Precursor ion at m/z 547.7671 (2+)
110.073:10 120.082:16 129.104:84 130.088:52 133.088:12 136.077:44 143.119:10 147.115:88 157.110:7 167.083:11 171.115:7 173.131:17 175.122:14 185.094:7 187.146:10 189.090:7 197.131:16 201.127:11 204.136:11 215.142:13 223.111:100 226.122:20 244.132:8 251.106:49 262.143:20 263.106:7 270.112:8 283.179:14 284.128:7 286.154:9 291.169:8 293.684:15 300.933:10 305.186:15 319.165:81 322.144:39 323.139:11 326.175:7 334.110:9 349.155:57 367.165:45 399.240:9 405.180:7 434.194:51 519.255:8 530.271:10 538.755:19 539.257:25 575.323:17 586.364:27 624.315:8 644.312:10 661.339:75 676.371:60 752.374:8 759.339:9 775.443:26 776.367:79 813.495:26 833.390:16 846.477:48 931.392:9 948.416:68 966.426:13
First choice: RELFDDGDK 99%
Modifications: none; Theoretical neutral mass: 1093.5040 Da; Precursor mass error: +14.3 ppm; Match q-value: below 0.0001; Species: Leuconostoc gelidum
Assigned peaks: [(120.08, "Imm-F"), (129.10, "y1-18"), (130.09, "y1-17"), (147.12, "y1"), (244.13, "y2-18"), (262.14, "y2"), (286.15, "b2"), (319.17, "y3"), (399.24, "b3"), (434.19, "y4"), (538.76, "precursor-18^2"), (539.26, "precursor-17^2"), (644.31, "b5-17"), (661.34, "b5"), (759.34, "b6-17"), (776.37, "b6"), (833.39, "b7"), (931.39, "b8-17"), (948.42, "b8")]

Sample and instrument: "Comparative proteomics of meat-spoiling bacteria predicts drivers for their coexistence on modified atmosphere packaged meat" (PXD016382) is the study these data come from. Recorded for this sample: material: bacterial cells; medium: meat simulation medium; time: exponential growth phase. Digestion of the proteins employed trypsin. Fragment spectra were generated by HCD and measured on Q Exactive HF-X.